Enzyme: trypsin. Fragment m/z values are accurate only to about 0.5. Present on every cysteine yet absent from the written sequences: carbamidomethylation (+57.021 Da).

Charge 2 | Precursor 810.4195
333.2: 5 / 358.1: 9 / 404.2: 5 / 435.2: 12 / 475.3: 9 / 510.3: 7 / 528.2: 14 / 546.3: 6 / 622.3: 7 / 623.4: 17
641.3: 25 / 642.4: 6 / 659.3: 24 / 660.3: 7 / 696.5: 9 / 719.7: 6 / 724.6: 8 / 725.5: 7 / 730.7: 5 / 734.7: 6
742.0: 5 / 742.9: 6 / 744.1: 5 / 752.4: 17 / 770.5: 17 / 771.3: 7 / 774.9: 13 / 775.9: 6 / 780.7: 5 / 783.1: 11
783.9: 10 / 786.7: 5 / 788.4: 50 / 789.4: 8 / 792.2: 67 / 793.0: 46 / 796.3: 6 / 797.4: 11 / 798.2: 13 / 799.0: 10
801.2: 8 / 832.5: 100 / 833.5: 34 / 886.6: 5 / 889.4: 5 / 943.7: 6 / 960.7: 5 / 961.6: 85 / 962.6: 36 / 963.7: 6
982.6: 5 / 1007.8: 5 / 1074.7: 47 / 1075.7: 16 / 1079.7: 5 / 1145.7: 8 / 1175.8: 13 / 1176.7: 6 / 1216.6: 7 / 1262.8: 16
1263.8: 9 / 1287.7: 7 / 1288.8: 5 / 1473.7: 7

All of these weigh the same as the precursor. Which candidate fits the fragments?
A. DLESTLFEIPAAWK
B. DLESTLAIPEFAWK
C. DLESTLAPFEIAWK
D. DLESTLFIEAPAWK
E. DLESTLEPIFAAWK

The answer is DLESTLEPIFAAWK, option E. How many b and y ions does each candidate match? 16 for A, 15 for B, 16 for C, 14 for D and 19 for E.

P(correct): 0.99
Peak labels: y7 at 832.5, y8 at 961.6, b7 at 788.4, y9 at 1074.7, y8 M+1 at 962.6, y7 M+1 at 833.5, b6-H2O at 641.3, b6 at 659.3, b7-H2O at 770.5, y9 M+1 at 1075.7, y11 at 1262.8, b5-H2O at 528.2, y10 at 1175.8, y12²⁺ at 696.5, y4 at 475.3, y11 M+1 at 1263.8, b3 at 358.1, b7 M+1 at 789.4, b10 at 1145.7, b12 at 1287.7, b6 M+1 at 660.3, b11 at 1216.6, b13 at 1473.7, y5 at 622.3, b5 at 546.3, y10 M+1 at 1176.7, y8-H2O at 943.7, y3 at 404.2, b12 M+1 at 1288.8, y2 at 333.2